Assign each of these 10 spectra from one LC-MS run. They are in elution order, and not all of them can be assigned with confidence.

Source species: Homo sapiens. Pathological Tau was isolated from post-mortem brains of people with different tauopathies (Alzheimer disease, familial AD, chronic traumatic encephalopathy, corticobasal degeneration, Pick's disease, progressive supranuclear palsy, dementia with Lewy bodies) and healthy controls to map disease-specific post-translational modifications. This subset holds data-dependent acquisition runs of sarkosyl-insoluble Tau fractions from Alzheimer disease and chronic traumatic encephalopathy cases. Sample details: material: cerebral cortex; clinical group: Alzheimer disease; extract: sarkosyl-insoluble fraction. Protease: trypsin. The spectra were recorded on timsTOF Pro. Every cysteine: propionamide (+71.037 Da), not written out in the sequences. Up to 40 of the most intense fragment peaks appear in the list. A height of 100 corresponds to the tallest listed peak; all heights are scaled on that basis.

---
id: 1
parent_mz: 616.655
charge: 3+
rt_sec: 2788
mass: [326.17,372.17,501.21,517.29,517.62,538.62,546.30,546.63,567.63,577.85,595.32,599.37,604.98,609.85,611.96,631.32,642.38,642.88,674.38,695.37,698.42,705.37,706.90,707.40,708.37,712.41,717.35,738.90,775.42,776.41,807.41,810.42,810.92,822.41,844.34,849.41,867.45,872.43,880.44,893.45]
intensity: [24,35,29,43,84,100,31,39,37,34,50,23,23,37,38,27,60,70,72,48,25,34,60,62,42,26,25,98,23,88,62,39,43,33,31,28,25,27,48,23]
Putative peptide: FSHEEIAM(ox)ATVTALRR
Assignment confidence: highly likely
Molecular formula: C79H130N24O25S; Calculated mass: 1846.9360 Da; Matched intensity: 42%; Source protein: Fructose-bisphosphate aldolase A (ALDOA, P04075); Residues: 244-259; Observed mass: 1846.943 Da
Assigned peaks: b3 = 372.17, b4 = 501.21, y14+++ = 538.62, y15+++ = 567.63, precursor-CH4SO+++ = 595.32, y5-NH3 = 599.37, y11++ = 609.85, y12-CH4SO++ = 642.38, y12-CH4SO++ isotope = 642.88, y12++ = 674.38, y13-CH4SO++ = 706.90, y13-CH4SO++ isotope = 707.40, y13++ = 738.90

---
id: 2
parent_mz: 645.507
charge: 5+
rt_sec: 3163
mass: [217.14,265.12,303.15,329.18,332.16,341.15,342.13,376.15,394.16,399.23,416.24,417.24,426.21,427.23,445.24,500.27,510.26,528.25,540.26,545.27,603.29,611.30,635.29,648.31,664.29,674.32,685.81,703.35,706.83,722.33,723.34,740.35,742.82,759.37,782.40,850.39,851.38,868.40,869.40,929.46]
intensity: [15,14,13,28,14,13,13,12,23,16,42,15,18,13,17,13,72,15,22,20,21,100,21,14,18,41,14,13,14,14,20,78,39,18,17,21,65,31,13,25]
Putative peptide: CKLEEM(ox)GFKDTDPDSKPFSLQETYEAK
Assignment confidence: highly likely
Molecular formula: C140H215N33O50S2; Calculated mass: 3222.4737 Da; Matched intensity: 67%; Observed mass: 3222.499 Da
Assigned peaks: internal TY = 265.12, b2 = 303.15, y3-H2O = 329.18, internal PFS = 332.16, internal ETY-H2O = 376.15, internal ETY = 394.16, b3 = 416.24, internal KLEE = 500.27, y4 = 510.26, b4-NH3 = 528.25, b4 = 545.27, y5 = 611.30, y11-NH3++ = 648.31, b5 = 674.32, y6-H2O = 722.33, y6 = 740.35, b12++ = 742.82, y7-H2O = 850.39, y7-NH3 = 851.38, y7 = 868.40

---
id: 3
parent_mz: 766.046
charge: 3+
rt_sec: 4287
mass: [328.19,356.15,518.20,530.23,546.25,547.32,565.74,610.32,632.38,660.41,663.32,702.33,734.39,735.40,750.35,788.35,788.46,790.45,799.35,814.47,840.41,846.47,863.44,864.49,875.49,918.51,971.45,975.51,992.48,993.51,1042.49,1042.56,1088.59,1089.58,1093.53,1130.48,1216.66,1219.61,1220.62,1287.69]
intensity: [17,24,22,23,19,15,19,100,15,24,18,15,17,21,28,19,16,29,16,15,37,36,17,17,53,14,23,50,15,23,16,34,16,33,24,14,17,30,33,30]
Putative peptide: QGEYGLASICNGGGGASAMLIQK
Assignment confidence: about even
Observed mass: 2295.116 Da
Assigned peaks: b5-NH3 = 518.20, y5 = 632.38, b8-H2O = 788.35, y7 = 790.45, y9 = 918.51, y12 = 1089.58

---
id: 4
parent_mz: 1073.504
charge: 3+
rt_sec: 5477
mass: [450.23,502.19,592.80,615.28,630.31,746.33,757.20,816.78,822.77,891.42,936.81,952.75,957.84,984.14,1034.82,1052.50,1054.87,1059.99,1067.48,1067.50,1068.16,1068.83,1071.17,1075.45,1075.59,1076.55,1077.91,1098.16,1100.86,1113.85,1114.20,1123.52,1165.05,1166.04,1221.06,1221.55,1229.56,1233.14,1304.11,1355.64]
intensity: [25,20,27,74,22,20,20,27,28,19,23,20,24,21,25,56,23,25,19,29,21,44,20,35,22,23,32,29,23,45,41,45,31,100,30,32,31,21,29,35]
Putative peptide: CPETLFQPSFIGM(ox)ESAGIHETTYNSIMK
Assignment confidence: less likely
Runners-up: CPETLFQPSFIGMESAGIHETTYNSIM(ox)K [less likely]
Positional isomers that this scan does not fully resolve.
Observed mass: 3217.490 Da
Assigned peaks, taking the likeliest candidate: b4 = 502.19, b5 = 615.28, precursor-H2O+++ = 1067.50, y21++ = 1165.05, b10 = 1221.55

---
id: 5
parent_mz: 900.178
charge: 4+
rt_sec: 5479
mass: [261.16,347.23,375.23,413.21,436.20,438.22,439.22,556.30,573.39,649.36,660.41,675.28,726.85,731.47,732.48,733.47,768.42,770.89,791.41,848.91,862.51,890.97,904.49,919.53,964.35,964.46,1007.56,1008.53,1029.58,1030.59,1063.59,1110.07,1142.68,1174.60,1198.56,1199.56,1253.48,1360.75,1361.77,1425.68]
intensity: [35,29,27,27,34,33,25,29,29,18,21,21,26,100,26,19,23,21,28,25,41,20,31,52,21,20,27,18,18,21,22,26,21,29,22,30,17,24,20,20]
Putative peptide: KECENCDCLQGFQLTHSLGGGTGSGMGTLLISK
Assignment confidence: highly likely
Molecular formula: C149H245N43O52S4; Calculated mass: 3596.6732 Da; Matched intensity: 33%; Source protein: Tubulin beta-3 chain (TUBB3, Q13509); Residues: 122-154; Observed mass: 3596.683 Da
Assigned peaks: y3 = 347.23, y5 = 573.39, b5 = 675.28, y7 = 731.47, y17++ = 768.42, y8 = 862.51, y9 = 919.53, b7 = 964.35, y11 = 1063.59, y23++ = 1110.07

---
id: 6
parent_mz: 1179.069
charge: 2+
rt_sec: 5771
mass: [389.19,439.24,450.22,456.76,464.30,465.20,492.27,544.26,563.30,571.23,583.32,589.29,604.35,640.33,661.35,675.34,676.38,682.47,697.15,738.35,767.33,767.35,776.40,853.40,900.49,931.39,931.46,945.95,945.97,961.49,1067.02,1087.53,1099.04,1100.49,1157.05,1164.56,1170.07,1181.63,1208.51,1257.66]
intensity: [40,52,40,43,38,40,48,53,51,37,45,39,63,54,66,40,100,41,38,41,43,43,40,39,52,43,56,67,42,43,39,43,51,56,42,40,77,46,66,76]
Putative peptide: FPVFNMSYNPAENAVLLCTR
Assignment confidence: about even
Observed mass: 2356.123 Da
Assigned peaks: y3 = 450.22, y4 = 563.30, y5 = 676.38, b9 = 1100.49, precursor-H2O++ = 1170.07, y11 = 1257.66

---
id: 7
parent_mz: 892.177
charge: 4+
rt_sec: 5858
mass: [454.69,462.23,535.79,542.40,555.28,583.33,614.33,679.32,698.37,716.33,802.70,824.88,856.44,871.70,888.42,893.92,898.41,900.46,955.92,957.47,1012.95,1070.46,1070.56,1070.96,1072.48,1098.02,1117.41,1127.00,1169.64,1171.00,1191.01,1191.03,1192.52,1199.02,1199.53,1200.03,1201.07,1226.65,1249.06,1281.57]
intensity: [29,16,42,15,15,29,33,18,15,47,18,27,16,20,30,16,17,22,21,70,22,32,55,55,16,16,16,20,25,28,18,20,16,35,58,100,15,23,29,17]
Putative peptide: TYSHLNIAGLVGSIDNDFCGTDMTIGTDSALHR
Assignment confidence: highly likely
Molecular formula: C151H237N43O53S2; Calculated mass: 3564.6613 Da; Matched intensity: 65%; Source protein: ATP-dependent 6-phosphofructokinase, liver type (PFKL, P17858); Residues: 152-184; Observed mass: 3564.679 Da
Assigned peaks: b10++ = 535.79, y5 = 583.33, y6 = 698.37, b6 = 716.33, y15++ = 824.88, y8 = 856.44, y16++ = 898.41, b8 = 900.46, y17++ = 955.92, b9 = 957.47, y18++ = 1012.95, y19++ = 1070.46, b10 = 1070.56, y19++ isotope = 1070.96, y20++ = 1127.00, b11 = 1169.64, y22++ = 1199.02, y22++ isotope = 1199.53, y22++ 2nd isotope = 1200.03, b12 = 1226.65

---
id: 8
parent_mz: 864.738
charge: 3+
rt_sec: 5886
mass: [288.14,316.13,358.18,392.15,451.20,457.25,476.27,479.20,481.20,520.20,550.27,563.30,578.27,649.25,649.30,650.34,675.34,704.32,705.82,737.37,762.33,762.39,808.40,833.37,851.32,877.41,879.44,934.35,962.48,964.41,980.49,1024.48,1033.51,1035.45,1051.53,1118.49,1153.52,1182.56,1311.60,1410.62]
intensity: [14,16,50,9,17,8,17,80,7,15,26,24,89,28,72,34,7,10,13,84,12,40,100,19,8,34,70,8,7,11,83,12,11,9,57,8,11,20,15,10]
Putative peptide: LCYVALDFEQEMATVASSSSLEK
Assignment confidence: highly likely
Molecular formula: C112H178N26O40S2; Calculated mass: 2591.2135 Da; Matched intensity: 29%; Source protein: POTE ankyrin domain family member F (POTEF, A5A3E0); Residues: 916-938; Observed mass: 2591.192 Da
Assigned peaks: b2 = 288.14, internal DFE = 392.15, b3 = 451.20, y4 = 476.27, internal DFEQ = 520.20, b4 = 550.27, y5 = 563.30, y6 = 650.34, y7 = 737.37, y8 = 808.40

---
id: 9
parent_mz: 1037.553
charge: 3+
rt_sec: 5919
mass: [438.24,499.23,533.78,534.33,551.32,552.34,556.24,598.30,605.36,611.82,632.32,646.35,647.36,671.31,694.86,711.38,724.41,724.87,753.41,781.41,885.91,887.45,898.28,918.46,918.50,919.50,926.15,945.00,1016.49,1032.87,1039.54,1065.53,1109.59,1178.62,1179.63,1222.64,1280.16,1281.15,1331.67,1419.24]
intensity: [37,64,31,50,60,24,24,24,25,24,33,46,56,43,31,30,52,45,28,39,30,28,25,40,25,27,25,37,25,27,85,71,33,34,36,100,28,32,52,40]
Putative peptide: (pyro)-QLLLTADDRVNPCIGGVILFHETLYQK
Assignment confidence: highly likely
Molecular formula: C141H224N36O41S; Calculated mass: 3109.6270 Da; Matched intensity: 50%; Source protein: Fructose-bisphosphate aldolase A (ALDOA, P04075); Residues: 61-87; Observed mass: 3109.637 Da
Assigned peaks: y3 = 438.24, internal NPCI = 499.23, b5-H2O = 534.33, y4 = 551.32, b5 = 552.34, internal PCIGGV = 598.30, b6-H2O = 605.36, b11++ = 611.82, y10++ = 646.35, y12++ = 724.41, y6 = 781.41, y7 = 918.46, y16++ = 945.00, y8 = 1065.53, y9 = 1178.62, y9 isotope = 1179.63, b11 = 1222.64, y22++ = 1280.16

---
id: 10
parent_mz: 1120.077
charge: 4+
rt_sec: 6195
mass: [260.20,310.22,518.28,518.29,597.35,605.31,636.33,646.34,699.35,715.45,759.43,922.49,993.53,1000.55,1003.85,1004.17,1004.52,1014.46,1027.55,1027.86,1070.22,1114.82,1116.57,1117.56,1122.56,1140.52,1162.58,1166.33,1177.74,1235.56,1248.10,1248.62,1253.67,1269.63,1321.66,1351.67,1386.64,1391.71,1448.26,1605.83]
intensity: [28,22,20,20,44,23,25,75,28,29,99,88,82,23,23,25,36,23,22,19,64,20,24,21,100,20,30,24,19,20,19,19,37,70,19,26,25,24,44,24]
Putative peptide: LTIVSTVGFGDQINKEDSYKPIVEFIDAQFEAYLQEELK
Assignment confidence: highly likely
Molecular formula: C205H314N46O66; Calculated mass: 4476.2628 Da; Matched intensity: 56%; Source protein: Septin-6 (SEPTIN6, Q14141); Residues: 97-135; Observed mass: 4476.279 Da
Assigned peaks: y2 = 260.20, b3-H2O = 310.22, y4 = 518.28, b6-H2O = 597.35, y5 = 646.34, y11++ = 699.35, y6 = 759.43, y7 = 922.49, y8 = 993.53, b27+++ = 1003.85, b28+++ = 1027.55, b29+++ = 1070.22, y9 = 1122.56, y10 = 1269.63, y22-H2O++ = 1321.66